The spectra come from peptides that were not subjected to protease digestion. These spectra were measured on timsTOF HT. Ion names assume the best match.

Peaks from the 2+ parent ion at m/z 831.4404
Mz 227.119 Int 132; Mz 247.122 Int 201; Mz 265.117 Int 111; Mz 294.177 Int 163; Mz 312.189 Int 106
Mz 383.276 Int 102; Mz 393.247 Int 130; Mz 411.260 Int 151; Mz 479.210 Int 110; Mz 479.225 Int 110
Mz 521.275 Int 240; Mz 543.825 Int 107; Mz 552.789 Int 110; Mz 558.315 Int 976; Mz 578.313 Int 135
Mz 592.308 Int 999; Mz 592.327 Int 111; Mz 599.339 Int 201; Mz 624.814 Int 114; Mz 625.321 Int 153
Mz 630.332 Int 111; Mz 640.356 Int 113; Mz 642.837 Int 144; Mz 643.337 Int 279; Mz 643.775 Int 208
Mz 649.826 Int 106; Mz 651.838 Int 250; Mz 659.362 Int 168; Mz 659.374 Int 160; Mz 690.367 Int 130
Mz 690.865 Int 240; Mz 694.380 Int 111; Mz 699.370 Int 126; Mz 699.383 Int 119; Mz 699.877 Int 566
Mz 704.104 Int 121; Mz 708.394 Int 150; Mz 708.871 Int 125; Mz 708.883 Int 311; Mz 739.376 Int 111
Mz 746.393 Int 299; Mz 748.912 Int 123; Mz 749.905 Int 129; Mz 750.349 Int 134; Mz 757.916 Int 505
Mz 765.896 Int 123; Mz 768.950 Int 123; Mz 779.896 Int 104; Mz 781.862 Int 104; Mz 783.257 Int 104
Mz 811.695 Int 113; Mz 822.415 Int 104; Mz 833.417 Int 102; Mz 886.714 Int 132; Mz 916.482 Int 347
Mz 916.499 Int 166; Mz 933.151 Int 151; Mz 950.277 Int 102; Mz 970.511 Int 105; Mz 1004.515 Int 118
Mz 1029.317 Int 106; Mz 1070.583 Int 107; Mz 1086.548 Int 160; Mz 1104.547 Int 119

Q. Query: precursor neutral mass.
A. Subtract 1.00728 from the m/z and multiply the result by 2: 1660.866 Da.

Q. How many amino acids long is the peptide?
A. It contains 15 residues.

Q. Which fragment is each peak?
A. 558.32 = y5, 659.36 = y6, 746.39 = y7, 1070.58 = y10, 699.38 = y13++, 749.91 = y14++, 265.12 = b2, 521.28 = b4, 592.31 = b5, 916.48 = b8, 1104.55 = b10, 552.79 = b10++, 651.84 = b12++, 708.39 = b13++, 757.92 = b14++, 690.37 = y13-H2O++, 690.87 = y13-NH3++, 1086.55 = b10-H2O, 642.84 = b12-H2O++, 643.34 = b12-NH3++, 699.37 = b13-H2O++, 699.88 = b13-NH3++, 748.91 = b14-H2O++, 312.19 = PTL internal, 411.26 = PTLV internal

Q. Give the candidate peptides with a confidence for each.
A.
1. YTQKAPQVSTPTLVE - very high, 99%